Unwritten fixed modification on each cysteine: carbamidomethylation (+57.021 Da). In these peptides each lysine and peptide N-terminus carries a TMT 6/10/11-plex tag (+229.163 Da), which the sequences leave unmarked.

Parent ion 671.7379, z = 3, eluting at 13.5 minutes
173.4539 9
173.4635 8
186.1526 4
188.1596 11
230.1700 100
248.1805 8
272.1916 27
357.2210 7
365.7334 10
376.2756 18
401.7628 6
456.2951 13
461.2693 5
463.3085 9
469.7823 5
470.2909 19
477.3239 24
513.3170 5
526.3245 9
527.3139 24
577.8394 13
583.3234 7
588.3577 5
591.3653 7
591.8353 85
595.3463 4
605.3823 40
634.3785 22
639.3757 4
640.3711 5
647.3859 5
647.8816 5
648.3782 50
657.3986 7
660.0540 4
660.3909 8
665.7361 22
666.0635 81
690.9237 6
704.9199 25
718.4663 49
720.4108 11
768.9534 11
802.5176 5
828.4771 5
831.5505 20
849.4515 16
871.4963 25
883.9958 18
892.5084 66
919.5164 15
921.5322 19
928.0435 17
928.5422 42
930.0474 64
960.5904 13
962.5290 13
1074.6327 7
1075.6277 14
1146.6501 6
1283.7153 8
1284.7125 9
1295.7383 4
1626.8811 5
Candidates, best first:
* TKNHNEIIQTK: very strong, 99%
Modified residues: only the fixed ones; Calculated monoisotopic mass: 2012.1987 Da; Cleavages seen: 8 of 10; Protein: Coiled-coil domain-containing protein 39 (CCDC39, Q9UFE4); Organism: Homo sapiens; Precursor neutral mass: 2012.192 Da; Order not shown by the fragments: T1-N3
Ion assignments: 376.2756 [y1] | 477.3239 [y2] | 605.3823 [y3] | 718.4663 [y4] | 831.5505 [y5] | 960.5904 [y6] | 1074.6327 [y7] | 802.5176 [b3] | 401.7628 [b3 2+] | 470.2909 [b4 2+] | 527.3139 [b5 2+] | 591.8353 [b6 2+] | 1295.7383 [b7] | 648.3782 [b7 2+] | 704.9199 [b8 2+] | 768.9534 [b9 2+] | 588.3577 [y3-NH3] | 583.3234 [b6-NH3 2+] | 639.3757 [b7-H2O 2+] | 665.7361 [parent-H2O 3+] | 666.0635 [parent-NH3 3+] | 230.1700 [whole tag]

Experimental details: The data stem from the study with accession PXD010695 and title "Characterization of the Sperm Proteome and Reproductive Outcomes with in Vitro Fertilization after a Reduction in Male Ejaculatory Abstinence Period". Biological source: Homo sapiens. Sample details: material: sperm from semen; clinical group: normal. Proteolytic enzyme: trypsin. The fragmentation method was HCD, and the measurements were made on Orbitrap Fusion.